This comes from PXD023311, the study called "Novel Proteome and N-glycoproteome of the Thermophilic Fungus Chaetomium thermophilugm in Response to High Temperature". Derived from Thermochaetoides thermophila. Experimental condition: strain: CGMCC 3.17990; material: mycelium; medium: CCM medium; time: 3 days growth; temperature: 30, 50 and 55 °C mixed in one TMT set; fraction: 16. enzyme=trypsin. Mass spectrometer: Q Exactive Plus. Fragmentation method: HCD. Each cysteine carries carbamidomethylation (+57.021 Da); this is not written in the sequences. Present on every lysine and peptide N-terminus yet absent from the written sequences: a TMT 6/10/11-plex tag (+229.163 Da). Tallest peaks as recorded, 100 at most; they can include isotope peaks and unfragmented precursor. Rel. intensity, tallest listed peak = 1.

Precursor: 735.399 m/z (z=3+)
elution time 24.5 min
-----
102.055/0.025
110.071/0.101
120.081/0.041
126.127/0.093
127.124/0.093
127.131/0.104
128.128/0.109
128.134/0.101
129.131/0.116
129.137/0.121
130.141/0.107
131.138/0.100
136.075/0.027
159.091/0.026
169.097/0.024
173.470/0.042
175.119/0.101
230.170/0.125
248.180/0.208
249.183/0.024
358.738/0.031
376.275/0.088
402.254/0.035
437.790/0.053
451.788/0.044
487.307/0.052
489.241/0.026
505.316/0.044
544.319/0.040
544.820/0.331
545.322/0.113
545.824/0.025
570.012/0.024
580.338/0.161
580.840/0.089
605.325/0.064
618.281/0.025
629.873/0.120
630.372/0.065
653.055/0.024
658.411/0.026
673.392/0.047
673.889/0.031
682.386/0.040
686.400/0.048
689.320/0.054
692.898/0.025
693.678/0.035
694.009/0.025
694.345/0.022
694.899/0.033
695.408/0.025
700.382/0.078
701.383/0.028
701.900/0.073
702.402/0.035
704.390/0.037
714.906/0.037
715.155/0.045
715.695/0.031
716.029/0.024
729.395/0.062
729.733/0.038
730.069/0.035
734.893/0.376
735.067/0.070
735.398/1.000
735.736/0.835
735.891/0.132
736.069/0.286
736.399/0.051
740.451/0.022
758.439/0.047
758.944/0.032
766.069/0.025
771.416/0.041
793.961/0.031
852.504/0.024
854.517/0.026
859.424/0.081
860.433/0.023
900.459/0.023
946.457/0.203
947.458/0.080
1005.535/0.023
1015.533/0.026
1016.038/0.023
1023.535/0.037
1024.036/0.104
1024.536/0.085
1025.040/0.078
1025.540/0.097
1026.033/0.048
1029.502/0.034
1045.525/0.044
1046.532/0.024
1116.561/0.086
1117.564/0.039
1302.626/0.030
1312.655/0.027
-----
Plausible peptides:
- KESVADAVSGLAEQADR	0.99
Modified residues: only the fixed ones
Chemical formula: C87[13C]8H160N24[15N]2O33
Bonds covered: 13 of 16
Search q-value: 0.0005
Protein's organism: Chaetomium thermophilum
Precursor neutral mass: 2203.175 Da
Order not fixed by the main ion series: K1-E2, Q14-D16
Assigned peaks: 102.055 E immonium | 126.127 reporter | 127.124 reporter | 127.131 reporter | 128.128 reporter | 128.134 reporter | 129.131 reporter | 129.137 reporter | 130.141 reporter | 131.138 reporter | 175.119 y1 | 230.170 cleaved tag | 358.738 b2^2 | 402.254 b3^2 | 451.788 b4^2 | 487.307 b5^2 | 489.241 y4 | 544.820 b6^2 | 545.322 b6^2 M+1 | 545.824 b6^2 M+2 | 580.338 b7^2 | 580.840 b7^2 M+1 | 618.281 y5 | 629.873 b8^2 | 630.372 b8^2 M+1 | 673.392 b9^2 | 673.889 b9^2 M+1 | 689.320 y6 | 692.898 b10-18^2 | 701.900 b10^2 | 702.402 b10^2 M+1 | 729.395 prec-18^3 | 729.733 prec-18^3 M+1 | 730.069 prec-18^3 M+2 | 735.398 prec^3 | 735.736 prec^3 M+1 | 736.069 prec^3 M+2 | 736.399 prec^3 M+3 | 758.439 b11^2 | 758.944 b11^2 M+1 | 793.961 b12^2 | 859.424 y8 | 860.433 y8 M+1 | 946.457 y9 | 947.458 y9 M+1 | 1015.533 b16^2 | 1016.038 b16^2 M+1 | 1045.525 y10 | 1046.532 y10 M+1 | 1116.561 y11 | 1117.564 y11 M+1 | 1302.626 y13